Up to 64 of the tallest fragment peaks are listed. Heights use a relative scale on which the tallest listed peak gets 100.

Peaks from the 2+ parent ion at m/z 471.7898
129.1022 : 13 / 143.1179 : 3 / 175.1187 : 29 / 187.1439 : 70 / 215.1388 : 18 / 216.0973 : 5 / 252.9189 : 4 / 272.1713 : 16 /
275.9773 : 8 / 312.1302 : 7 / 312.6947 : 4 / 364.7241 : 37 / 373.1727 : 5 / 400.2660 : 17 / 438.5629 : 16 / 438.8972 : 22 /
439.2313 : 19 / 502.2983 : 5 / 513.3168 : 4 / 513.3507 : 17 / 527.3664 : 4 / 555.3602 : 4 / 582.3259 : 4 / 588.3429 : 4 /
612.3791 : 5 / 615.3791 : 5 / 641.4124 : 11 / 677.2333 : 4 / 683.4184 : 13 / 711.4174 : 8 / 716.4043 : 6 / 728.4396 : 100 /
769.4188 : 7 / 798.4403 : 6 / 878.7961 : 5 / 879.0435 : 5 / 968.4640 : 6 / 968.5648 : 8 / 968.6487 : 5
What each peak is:
ion	m/z
y1 +R	175.12
y2 +P	272.17
y3 +K	400.27
y4 +I	513.35
y5 +Q	641.41
y6 +S	728.44
y6²⁺	364.72
b2 +TL	215.14
y5-NH3²⁺	312.69
y6-NH3	711.42
a2	187.14
internal SQ	216.10
Best hit: TLSQIKPR
Confidence: very strong, 99%
Competing matches: none close
Modified residues: none
Theoretical neutral mass: 941.5658 Da
Intensity explained: 63%
Bonds covered: 6 of 7
Measured neutral mass: 941.565 Da
Order not shown by the fragments: T1-L2

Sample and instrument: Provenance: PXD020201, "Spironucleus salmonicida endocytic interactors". The sample was obtained from Spironucleus salmonicida. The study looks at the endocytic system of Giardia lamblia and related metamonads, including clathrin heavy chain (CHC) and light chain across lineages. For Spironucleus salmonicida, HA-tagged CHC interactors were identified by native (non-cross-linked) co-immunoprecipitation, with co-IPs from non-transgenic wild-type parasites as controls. The sample: extract: native anti-HA co-immunoprecipitation eluate. Cleaved with trypsin. The mass spectrometer used for acquisition was Orbitrap Fusion Lumos.